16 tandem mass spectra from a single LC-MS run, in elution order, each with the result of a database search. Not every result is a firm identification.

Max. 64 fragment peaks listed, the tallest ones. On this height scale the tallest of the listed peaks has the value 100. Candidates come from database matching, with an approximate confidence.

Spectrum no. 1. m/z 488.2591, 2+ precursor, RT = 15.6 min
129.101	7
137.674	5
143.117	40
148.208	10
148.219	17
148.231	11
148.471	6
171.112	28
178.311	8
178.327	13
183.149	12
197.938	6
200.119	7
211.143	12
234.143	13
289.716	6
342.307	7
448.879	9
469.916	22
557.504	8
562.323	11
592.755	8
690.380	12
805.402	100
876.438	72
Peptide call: VADQNTISK
Assignment confidence: 95%
Order taken from the database: N5-I7, S8-K9
Marked peaks:
ion	m/z
y7	805.40
y8	876.44
a2	143.12
b2	171.11
y2	234.14
y6	690.38
y5	562.32
y1-H2O	129.10

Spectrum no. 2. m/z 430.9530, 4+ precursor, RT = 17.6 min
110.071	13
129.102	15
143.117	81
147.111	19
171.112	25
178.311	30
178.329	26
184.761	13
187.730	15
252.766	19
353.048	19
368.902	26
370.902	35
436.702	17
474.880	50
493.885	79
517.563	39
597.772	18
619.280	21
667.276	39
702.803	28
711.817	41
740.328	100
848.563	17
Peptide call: not identified

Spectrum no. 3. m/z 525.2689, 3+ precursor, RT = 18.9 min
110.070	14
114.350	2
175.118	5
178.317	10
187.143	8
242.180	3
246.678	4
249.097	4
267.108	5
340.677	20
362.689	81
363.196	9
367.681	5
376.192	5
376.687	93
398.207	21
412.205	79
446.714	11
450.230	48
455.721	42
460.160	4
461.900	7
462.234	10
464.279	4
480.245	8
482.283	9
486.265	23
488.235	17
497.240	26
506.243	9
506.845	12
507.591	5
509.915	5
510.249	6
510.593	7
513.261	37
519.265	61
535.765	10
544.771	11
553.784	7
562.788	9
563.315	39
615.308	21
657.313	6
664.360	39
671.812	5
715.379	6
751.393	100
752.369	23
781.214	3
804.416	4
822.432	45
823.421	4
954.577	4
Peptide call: not identified

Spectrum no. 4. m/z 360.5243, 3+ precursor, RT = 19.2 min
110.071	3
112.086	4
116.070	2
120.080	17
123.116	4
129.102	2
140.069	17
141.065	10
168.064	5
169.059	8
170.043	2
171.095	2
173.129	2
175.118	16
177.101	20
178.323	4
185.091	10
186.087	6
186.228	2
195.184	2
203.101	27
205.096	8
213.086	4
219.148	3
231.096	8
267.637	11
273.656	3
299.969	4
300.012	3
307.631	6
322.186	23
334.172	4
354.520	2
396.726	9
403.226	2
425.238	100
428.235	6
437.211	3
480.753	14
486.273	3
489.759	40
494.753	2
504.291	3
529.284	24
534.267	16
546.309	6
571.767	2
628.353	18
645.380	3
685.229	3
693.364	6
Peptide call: TEGFVTNRR
Assignment confidence: 98%
Order taken from the database: T6-R8
Marked peaks:
ion	m/z
y7++	425.24
y8++	489.76
a2	203.10
y4-NH3	529.28
int(GF-CO)	177.10
y5-NH3	628.35
imm. F	120.08
y1	175.12
y8-H2O++	480.75
y6++	396.73
b2	231.10
int(GF)	205.10
y4	546.31
y3-NH3	428.24
imm. R-NH3	112.09
b2-H2O	213.09
y4++	273.66
y5	645.38
precursor-H2O+++	354.52

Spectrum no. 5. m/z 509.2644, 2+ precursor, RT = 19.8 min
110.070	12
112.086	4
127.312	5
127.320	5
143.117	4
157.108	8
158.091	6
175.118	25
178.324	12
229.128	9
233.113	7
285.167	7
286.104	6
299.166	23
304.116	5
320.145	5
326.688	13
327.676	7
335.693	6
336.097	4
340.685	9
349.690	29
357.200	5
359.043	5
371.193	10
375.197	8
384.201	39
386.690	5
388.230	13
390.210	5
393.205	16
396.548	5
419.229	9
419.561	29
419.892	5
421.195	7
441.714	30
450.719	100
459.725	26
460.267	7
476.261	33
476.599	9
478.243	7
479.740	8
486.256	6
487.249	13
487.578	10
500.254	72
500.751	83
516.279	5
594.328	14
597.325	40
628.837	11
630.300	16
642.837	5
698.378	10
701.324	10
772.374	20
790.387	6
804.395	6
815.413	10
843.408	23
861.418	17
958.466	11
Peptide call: RGWTEAAAR
Assignment confidence: 90%
Order taken from the database: W3-E5
Marked peaks:
ion	m/z
precursor-NH3++	500.75
precursor-H2O++	500.25
y1	175.12
b8	843.41
b7	772.37
y8	861.42
b5	630.30
y4	388.23
a8	815.41
b6	701.32
y2-NH3	229.13
y1-H2O	157.11
y7	804.40
y1-NH3	158.09
b7++	386.69
imm. R-NH3	112.09

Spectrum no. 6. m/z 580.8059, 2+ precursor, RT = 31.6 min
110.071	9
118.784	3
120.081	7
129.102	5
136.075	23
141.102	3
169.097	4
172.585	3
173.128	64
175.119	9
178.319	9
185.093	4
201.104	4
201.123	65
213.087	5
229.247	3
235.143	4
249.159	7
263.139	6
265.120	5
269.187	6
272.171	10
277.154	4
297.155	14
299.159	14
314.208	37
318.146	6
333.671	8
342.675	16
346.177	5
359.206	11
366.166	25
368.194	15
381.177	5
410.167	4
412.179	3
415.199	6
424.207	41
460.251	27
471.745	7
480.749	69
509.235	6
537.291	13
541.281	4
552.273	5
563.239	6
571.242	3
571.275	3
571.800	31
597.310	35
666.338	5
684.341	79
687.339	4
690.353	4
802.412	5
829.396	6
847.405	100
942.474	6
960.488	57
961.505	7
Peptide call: unassigned

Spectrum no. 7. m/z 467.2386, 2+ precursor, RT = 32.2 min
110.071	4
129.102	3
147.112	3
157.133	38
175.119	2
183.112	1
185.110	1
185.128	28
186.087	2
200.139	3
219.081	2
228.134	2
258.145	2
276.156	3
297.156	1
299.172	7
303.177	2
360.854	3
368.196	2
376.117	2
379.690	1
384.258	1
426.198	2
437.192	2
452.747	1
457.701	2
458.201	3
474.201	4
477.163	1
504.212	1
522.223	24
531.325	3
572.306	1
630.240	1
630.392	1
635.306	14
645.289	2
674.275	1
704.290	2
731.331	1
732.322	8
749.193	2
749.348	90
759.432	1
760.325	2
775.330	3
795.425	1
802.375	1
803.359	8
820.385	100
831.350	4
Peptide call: unidentified

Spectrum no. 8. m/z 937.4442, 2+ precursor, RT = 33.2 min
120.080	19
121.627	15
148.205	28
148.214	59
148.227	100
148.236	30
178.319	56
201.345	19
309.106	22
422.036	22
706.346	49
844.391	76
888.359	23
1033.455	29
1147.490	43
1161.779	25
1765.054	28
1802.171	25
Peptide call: no reliable match

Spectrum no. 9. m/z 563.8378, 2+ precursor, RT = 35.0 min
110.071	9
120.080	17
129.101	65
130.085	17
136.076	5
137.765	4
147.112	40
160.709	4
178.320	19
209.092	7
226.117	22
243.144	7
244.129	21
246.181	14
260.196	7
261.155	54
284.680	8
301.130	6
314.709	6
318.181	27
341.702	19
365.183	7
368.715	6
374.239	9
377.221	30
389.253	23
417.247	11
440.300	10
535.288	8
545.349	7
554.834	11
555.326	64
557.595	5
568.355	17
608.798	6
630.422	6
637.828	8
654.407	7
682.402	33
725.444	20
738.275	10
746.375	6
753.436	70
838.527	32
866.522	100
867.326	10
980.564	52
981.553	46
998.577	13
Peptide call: RLGLQNALNK
Assignment confidence: 90%
Order taken from the database: R1-L4
Marked peaks:
ion	m/z
b8	866.52
b7	753.44
y1-H2O	129.10
precursor-NH3++	555.33
y2	261.16
b9	980.56
y1	147.11
b6	682.40
a8	838.53
b7++	377.22
y2-NH3	244.13
a7	725.44
b6++	341.70
b5	568.36
y1-NH3	130.09
precursor-H2O++	554.83
b4	440.30
y3	374.24
b5++	284.68
a6	654.41
y2-H2O	243.14
b7-NH3++	368.72

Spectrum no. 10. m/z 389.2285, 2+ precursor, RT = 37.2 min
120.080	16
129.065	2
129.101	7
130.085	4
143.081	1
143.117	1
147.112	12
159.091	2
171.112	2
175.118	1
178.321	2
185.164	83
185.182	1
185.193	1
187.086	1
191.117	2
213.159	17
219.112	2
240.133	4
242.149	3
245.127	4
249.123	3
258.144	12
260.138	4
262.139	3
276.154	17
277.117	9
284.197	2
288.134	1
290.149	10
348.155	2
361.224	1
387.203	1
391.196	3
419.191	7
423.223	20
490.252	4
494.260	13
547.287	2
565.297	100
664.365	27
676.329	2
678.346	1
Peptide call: LVAAFEK
Assignment confidence: 95%
Order taken from the database: none
Marked peaks:
ion	m/z
y5	565.30
a2	185.16
y6	664.37
y3	423.22
b2	213.16
y2	276.15
imm. F	120.08
y4	494.26
y2-H2O	258.14
y1	147.11
int(AAF)	290.15
int(FE)	277.12
y1-H2O	129.10
int(AAFE)	419.19
y1-NH3	130.09
int(FE-CO)	249.12
int(VAA)	242.15
int(AF-CO)	191.12
int(AF)	219.11
int(VA)	171.11
int(AFE)	348.16
b3	284.20
y5-H2O	547.29
int(AA)	143.08
int(VA-CO)	143.12

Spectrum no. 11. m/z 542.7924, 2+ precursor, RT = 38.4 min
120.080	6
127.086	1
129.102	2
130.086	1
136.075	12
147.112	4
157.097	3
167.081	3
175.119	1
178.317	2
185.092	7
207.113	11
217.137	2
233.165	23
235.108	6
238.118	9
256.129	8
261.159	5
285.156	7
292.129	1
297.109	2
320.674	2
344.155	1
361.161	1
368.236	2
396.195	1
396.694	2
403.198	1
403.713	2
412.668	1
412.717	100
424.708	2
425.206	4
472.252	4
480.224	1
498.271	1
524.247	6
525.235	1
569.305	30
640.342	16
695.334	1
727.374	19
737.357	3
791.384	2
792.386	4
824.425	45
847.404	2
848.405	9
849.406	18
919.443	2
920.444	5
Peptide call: FIPSAPPAER
Assignment confidence: 95%
Order taken from the database: F1-I2, P7-E9
Marked peaks:
ion	m/z
y8++	412.72
y8	824.43
y5	569.31
a2	233.17
y7	727.37
y6	640.34
int(PSA-H2O)	238.12
int(PSA)	256.13
int(PS)	185.09
y5++	285.16
imm. F	120.08
b2	261.16
y4	472.25
int(PS-CO)	157.10
int(PS-H2O)	167.08
y8-H2O++	403.71
y6++	320.67
y1	175.12
b5-H2O	498.27

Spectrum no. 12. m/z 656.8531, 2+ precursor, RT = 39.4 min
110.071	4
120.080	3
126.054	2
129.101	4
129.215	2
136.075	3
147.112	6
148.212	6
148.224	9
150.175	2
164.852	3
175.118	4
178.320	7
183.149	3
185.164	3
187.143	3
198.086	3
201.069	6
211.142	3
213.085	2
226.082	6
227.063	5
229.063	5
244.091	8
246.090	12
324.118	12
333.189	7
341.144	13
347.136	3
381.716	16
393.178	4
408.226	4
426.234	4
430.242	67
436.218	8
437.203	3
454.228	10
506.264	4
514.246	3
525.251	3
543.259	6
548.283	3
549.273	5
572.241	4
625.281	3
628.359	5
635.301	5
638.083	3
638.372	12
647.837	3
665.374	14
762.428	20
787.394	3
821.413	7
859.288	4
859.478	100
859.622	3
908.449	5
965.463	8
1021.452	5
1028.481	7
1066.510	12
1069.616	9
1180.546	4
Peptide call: QDPLPPPPPQAR
Assignment confidence: 95%
Order taken from the database: Q1-D2, P7-A11
Marked peaks:
ion	m/z
y8	859.48
y8++	430.24
y7	762.43
y7++	381.72
y6	665.37
b3	341.14
b3-NH3	324.12
b4	454.23
y10	1069.62
b4-H2O	436.22
b2	244.09
y6++	333.19
b2-H2O	226.08
b2-NH3	227.06
a4	426.23
y1	175.12
int(PL)	211.14
int(PL-CO)	183.15
b4-NH3	437.20
int(DP)	213.09

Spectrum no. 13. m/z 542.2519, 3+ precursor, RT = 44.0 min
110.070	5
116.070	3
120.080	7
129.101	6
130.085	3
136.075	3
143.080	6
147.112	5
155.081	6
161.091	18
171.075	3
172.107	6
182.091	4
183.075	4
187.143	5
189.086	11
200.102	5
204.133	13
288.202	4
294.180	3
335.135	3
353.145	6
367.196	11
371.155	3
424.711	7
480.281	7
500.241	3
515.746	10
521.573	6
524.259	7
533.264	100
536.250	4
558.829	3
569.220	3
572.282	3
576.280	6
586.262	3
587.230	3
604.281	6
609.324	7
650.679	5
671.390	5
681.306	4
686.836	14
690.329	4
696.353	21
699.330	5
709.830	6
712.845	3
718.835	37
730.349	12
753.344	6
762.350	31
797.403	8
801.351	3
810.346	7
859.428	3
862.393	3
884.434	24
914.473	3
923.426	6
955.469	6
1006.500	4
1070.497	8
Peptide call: unknown

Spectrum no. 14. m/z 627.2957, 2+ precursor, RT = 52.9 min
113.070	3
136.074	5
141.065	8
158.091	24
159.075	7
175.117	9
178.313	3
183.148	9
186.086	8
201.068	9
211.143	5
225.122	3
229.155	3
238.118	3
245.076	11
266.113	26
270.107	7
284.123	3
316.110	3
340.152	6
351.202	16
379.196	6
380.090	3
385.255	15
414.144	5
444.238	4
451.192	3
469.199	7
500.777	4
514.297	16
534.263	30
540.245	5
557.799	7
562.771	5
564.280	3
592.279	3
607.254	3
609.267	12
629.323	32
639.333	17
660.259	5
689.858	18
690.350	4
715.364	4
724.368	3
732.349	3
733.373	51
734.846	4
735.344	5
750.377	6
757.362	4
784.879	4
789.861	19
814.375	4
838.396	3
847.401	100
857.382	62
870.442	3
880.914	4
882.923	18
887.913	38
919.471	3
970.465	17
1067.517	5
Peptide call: EGPLC(nem)DEPIR
Assignment confidence: 99%
Order taken from the database: P8-I9
Marked peaks:
ion	m/z
y6	857.38
y5	629.32
y8++	534.26
b3-H2O	266.11
y1-NH3	158.09
y7	970.47
y4	514.30
y3	385.26
y1	175.12
a2	159.08
b4-H2O	379.20
y8	1067.52
y9++	562.77
b5-H2O	607.25
b3	284.12

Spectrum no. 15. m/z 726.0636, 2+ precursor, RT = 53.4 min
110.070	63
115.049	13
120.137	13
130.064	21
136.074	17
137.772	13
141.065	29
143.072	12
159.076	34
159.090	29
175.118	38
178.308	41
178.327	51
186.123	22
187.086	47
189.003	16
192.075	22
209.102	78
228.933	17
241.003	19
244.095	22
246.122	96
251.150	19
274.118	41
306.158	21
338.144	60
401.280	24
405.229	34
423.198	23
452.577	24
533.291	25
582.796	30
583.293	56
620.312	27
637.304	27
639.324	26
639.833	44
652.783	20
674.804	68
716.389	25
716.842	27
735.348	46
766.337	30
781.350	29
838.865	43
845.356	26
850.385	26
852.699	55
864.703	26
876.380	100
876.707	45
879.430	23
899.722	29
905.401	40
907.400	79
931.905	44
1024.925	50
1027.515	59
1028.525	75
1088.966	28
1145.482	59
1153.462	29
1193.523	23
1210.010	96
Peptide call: no confident match

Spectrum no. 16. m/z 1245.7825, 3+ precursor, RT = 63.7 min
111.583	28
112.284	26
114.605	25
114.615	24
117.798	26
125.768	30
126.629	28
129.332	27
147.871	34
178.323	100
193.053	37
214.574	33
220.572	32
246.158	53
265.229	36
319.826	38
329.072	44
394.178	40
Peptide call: no peptide assigned

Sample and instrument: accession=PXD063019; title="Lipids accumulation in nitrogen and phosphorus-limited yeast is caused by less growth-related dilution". The study's record names Yarrowia lipolytica and Rhodotorula toruloides. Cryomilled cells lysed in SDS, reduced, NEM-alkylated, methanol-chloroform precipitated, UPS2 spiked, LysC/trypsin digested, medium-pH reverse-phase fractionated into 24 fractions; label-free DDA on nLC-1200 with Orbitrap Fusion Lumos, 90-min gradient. The sample: strain: IFO0880; material: cells; method: label-free data-dependent acquisition, Orbitrap Fusion Lumos. The sample was digested using trypsin. Ions fragmented via HCD.